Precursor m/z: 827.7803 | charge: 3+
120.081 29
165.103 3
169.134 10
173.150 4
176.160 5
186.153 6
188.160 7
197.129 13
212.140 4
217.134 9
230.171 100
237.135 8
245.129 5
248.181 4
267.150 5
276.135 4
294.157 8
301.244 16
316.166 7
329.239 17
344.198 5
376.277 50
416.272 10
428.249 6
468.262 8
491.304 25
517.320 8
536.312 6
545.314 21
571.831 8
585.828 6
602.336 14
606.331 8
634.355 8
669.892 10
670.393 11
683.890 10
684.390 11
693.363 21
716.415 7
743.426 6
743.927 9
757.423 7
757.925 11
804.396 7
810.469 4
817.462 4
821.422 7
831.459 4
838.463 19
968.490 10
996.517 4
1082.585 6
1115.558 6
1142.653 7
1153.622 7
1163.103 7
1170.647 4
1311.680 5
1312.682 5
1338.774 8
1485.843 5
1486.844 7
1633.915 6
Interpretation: (+229.16)-VSEGPRPFAPVFFQSDDK(+229.16) (very high)
PTMs: a TMT 6/10/11-plex tag on the N-terminus and a TMT 6/10/11-plex tag on K18
Formula: C109[13C]8H175N25[15N]2O32
Theoretical neutral mass: 2480.3106 Da
Error: +3.4 ppm
Taxon: Mus musculus
Residues the ladder does not order: P5-R6, P7-A9
Ions assigned: 376.28 [y(1)] | 491.30 [y(2)] | 606.33 [y(3)] | 693.36 [y(4)] | 821.42 [y(5)] | 968.49 [y(6)] | 1115.56 [y(7)] | 1311.68 [y(9)] | 329.24 [b(1)] | 416.27 [b(2)] | 545.31 [b(3)] | 602.34 [b(4)] | 428.25 [b(6) 2+] | 1170.65 [b(9)] | 585.83 [b(9) 2+] | 634.36 [b(10) 2+] | 683.89 [b(11) 2+] | 757.42 [b(12) 2+] | 804.40 [y(5)-NH3] | 838.46 [b(6)-NH3] | 468.26 [b(7)-NH3 2+] | 1082.59 [b(8)-NH3] | 1153.62 [b(9)-NH3] | 301.24 [a(1)] | 517.32 [a(3)] | 1142.65 [a(9)] | 169.13 [PV-CO internal] | 197.13 [PV internal] | 217.13 [PF-CO internal] | 245.13 [PF internal] | 276.14 [FQ internal] | 316.17 [PFA internal] | 344.20 [PVF internal] | 120.08 [imm. F] | 230.17 [cleaved tag] | 684.39 [b(11) 2+ M+1] | 757.93 [b(12) 2+ M+1] | 1312.68 [y(9) M+1]

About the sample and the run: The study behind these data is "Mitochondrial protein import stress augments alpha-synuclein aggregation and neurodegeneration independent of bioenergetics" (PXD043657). Species of origin: Mus musculus. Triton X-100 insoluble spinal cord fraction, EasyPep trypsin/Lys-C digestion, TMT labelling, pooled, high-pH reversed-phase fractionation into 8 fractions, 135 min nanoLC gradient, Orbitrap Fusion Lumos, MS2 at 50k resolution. Sample details: material: spinal cord, Triton X-100 insoluble fraction; extract: 0.5% Triton X-100 insoluble fraction. Peptides were produced with trypsin as the protease. Data were collected on Orbitrap Fusion Lumos.